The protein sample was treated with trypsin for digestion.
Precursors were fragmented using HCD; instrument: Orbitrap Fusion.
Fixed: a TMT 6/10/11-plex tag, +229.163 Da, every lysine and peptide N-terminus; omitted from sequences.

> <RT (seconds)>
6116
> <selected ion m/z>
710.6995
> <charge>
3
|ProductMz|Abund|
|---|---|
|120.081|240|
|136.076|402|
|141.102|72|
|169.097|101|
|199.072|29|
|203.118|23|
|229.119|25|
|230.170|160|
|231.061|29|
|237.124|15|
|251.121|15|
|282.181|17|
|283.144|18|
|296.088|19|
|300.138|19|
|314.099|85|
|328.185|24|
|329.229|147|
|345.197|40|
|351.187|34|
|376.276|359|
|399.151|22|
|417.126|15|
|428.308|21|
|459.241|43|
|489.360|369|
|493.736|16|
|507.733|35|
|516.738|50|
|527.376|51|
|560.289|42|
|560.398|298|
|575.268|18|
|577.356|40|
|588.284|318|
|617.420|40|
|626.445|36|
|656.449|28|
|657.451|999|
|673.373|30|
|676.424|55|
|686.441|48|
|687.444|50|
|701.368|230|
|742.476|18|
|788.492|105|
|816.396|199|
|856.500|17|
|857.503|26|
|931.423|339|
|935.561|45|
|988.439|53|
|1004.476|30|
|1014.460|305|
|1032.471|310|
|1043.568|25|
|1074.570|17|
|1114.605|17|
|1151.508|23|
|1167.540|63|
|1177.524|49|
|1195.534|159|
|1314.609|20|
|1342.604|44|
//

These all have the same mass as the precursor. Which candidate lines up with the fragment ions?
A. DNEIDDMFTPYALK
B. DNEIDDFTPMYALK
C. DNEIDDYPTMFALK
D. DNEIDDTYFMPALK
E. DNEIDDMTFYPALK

D; DNEIDDTYFMPALK. Totals of matched b and y ions: 9 for A, 9 for B, 9 for C, 16 for D and 11 for E.

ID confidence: 0.99
Peak annotations:
y1+ 376.276
y2+ 489.360
y3+ 560.398
y4+ 657.451
y4++ 329.229
y5+ 788.492
y6+ 935.561
b1+ 345.197
b2+ 459.241
b3+ 588.284
b4+ 701.368
b5+ 816.396
b6+ 931.423
b7+ 1032.471
b8+ 1195.534
b9+ 1342.604
b7-H2O+ 1014.460
b8-H2O+ 1177.524
a3+ 560.289
a4+ 673.373
a7+ 1004.476
a8+ 1167.540
a9+ 1314.609
PA-CO internal 141.102
PA internal 169.097
ID internal 229.119
DD internal 231.061
PAL internal 282.181
MPA internal 300.138
immonium F 120.081
immonium Y 136.076
tag ion 230.170